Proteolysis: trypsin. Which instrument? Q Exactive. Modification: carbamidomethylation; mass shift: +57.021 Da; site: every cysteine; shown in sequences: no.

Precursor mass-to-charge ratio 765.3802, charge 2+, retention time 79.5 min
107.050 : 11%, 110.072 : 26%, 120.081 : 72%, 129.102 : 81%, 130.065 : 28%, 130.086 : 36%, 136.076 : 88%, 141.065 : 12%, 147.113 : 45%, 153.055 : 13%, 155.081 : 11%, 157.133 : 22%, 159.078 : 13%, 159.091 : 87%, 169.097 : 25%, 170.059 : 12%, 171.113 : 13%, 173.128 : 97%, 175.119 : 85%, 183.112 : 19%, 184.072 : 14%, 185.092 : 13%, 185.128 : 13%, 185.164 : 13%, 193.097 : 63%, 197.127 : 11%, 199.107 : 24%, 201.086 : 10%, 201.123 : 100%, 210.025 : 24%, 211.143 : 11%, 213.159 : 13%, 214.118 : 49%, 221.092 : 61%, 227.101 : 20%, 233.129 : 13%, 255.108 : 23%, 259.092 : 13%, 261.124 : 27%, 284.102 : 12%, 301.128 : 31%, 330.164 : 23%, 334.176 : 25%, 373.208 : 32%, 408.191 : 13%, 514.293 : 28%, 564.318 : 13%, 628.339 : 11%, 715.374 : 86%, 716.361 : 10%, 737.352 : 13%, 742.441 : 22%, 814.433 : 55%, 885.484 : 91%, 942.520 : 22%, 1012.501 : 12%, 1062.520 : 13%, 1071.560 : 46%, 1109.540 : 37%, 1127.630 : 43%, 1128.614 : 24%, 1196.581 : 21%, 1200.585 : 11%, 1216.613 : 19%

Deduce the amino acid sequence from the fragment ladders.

The precursor has m/z 765.3802 and charge 2+, which gives a neutral mass of 1528.746 Da.

The y series is read from the C-terminus and starts from water plus a proton (19.018):
y1 175.119: +156.101 = R
y? 514.293: +339.174 = a stretch that the mass alone does not identify
y? 628.339: +114.046 = N
y? 715.374: +87.035 = S
y? 814.433: +99.059 = V
y? 885.484: +71.051 = A
y? 1071.560: +186.076 = W
y? 1200.585: +129.025 = E
What is left from the last y ion to MH+: 329.17 = a stretch that the mass alone does not identify

b series read N-terminus first; origin at a proton (1.007):
b2 201.123: +200.116 = possibly L/I + S, or T + V
b3 330.164: +129.041 = E

From these steps alone: [200.116]EEWAVSN[339.174]R.

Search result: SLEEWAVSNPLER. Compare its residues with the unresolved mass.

200.116 Da is SL, whose residues add up to 200.116.
339.174 Da is PLE, whose residues add up to 339.179.
Peptide mass: 1528.752 Da (calculated).

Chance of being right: 99%
Peak assignments: 159.091: imm W, 173.128: a2+, 175.119: y1+, 183.112: b2-H2O+, 201.123: b2+, 330.164: b3+, 514.293: y4+, 628.339: y5+, 715.374: y6+, 814.433: y7+, 885.484: y8+, 1071.560: y9+, 1200.585: y10+